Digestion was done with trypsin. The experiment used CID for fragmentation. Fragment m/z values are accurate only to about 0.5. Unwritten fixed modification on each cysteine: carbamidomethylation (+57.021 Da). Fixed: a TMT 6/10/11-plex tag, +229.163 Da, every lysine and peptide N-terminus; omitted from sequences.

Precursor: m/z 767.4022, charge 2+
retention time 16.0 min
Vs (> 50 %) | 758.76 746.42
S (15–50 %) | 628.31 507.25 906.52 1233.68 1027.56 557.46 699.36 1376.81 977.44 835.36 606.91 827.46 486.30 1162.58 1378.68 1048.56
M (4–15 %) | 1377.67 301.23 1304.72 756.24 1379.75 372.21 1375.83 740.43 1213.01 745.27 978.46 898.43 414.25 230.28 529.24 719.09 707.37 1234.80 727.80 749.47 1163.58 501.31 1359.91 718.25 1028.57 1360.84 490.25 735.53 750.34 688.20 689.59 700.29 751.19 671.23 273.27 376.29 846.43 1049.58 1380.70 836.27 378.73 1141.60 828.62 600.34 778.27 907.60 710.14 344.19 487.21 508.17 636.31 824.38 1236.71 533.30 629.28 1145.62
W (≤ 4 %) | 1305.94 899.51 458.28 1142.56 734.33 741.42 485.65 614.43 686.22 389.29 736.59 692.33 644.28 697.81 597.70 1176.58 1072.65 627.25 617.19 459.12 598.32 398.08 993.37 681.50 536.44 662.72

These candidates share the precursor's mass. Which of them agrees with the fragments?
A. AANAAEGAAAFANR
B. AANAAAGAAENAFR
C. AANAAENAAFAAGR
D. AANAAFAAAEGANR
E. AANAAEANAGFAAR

B fits best.

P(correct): 0.99
Fragment assignments:
* 758.76 = precursor-H2O^2+
* 628.31 = b5
* 507.25 = y4
* 906.52 = y9
* 1233.68 = y13
* 1027.56 = b10
* 557.46 = b4
* 699.36 = b6
* 977.44 = y10
* 835.36 = y8
* 827.46 = b8
* 486.30 = b3
* 1162.58 = y12
* 1048.56 = y11
* 301.23 = b1
* 372.21 = b2
* 978.46 = y10 isotope
* 898.43 = b9
* 529.24 = a4
* 707.37 = y6
* 1234.80 = y13 isotope
* 1163.58 = y12 isotope
* 1028.57 = b10 isotope
* 490.25 = y4-NH3
* 700.29 = b6 isotope
* 273.27 = a1
* 376.29 = y3-NH3
* 1049.58 = y11 isotope
* 836.27 = y8 isotope
* 1141.60 = b11
* 828.62 = b8 isotope
* 600.34 = a5
* 907.60 = y9 isotope
* 344.19 = a2
* 487.21 = b3 isotope
* 508.17 = y4 isotope
* 636.31 = y5
* 629.28 = b5 isotope
* 1145.62 = y12-NH3
* 899.51 = b9 isotope
* 458.28 = a3
* 1142.56 = b11 isotope
* 681.50 = b6-H2O